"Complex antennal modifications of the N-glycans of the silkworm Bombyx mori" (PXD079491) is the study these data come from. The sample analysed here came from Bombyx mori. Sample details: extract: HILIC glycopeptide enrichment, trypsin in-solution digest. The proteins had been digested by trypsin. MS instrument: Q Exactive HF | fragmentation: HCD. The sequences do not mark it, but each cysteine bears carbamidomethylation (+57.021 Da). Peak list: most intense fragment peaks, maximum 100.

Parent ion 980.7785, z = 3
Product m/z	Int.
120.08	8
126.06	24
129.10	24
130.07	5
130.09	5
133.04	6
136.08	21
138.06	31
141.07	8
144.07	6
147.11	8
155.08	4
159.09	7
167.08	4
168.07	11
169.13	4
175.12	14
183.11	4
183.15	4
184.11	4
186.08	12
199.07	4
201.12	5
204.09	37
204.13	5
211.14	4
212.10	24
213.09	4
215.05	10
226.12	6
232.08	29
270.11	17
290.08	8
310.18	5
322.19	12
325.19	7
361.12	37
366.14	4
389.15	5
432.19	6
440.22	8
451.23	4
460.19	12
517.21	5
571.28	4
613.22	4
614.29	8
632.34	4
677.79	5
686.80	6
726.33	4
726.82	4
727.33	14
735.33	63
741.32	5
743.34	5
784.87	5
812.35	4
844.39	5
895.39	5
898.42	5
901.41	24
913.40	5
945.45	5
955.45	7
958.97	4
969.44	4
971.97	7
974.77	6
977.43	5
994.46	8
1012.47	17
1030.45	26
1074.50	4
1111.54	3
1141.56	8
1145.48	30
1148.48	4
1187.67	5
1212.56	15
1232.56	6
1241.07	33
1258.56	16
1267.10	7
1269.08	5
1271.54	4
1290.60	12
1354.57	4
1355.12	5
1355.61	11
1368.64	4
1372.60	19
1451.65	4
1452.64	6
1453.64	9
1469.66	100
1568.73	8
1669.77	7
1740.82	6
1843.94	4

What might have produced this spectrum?
1. ACEVGPNDNDKATVPNLDEGTEYEFR (99%)

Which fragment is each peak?
120.08 -> imm(F), 133.04 -> imm(C(cam)), 136.08 -> imm(Y), 155.08 -> GP internal, 175.12 -> y1, 183.11 -> TV-H2O internal, 184.11 -> PN-CO internal, 201.12 -> TV internal, 212.10 -> PN internal, 226.12 -> y3^2, 232.08 -> b2, 290.08 -> CE internal, 322.19 -> y2, 325.19 -> PNL internal, 361.12 -> b3, 389.15 -> CEV internal, 432.19 -> a4, 440.22 -> PNLD internal, 451.23 -> y3, 460.19 -> b4, 517.21 -> b5, 614.29 -> y4, 677.79 -> b13-H2O^2, 686.80 -> b13^2, 726.33 -> y12-H2O^2, 726.82 -> y12-NH3^2, 727.33 -> b14-H2O^2, 735.33 -> y12^2, 743.34 -> y5, 844.39 -> y6, 898.42 -> b17^2, 901.41 -> y7, 974.77 -> p-H2O^3, 1030.45 -> y8, 1145.48 -> y9, 1212.56 -> y21^2, 1232.56 -> y22-NH3^2, 1241.07 -> y22^2, 1258.56 -> y10, 1271.54 -> b12, 1290.60 -> y23^2, 1354.57 -> b13-H2O, 1355.12 -> y24^2, 1355.61 -> y24^2 13C, 1451.65 -> y12-H2O, 1452.64 -> y12-NH3, 1453.64 -> b14-H2O, 1469.66 -> y12, 1669.77 -> y14, 1740.82 -> y15